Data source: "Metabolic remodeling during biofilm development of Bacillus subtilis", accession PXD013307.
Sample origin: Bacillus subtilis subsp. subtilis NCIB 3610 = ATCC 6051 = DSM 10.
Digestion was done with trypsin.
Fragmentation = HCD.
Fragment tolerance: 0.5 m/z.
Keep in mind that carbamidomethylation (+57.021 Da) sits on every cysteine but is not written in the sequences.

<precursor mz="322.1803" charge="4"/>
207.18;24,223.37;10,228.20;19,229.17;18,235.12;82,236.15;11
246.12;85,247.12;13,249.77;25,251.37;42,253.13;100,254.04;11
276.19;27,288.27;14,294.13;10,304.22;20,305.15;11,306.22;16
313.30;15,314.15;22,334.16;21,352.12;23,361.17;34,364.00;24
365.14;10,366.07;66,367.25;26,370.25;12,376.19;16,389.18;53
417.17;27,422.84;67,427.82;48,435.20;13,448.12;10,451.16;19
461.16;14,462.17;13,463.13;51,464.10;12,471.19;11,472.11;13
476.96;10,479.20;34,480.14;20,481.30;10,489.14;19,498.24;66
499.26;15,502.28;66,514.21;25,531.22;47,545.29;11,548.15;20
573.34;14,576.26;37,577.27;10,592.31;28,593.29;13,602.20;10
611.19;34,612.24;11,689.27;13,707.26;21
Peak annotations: {"246.12": "y2", "361.17": "y3", "498.24": "y4", "611.19": "y5", "476.96": "y10 2+", "545.29": "y11 2+", "334.16": "b3", "253.13": "b6 2+", "463.13": "b10 2+", "306.22": "a3 or y5 2+", "448.12": "b5 or y9 2+", "499.26": "y4 M+1", "612.24": "y5 M+1"}
Call: VPHGGGGIIHDVK 0.99
Calculated mass: 1284.6939 Da | Precursor mass error: -1.4 ppm | Cleavages seen: 7 of 12 | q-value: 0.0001 | Protein match: DNA-directed RNA polymerase subunit beta (rpoB, P37870) | Location: 879-891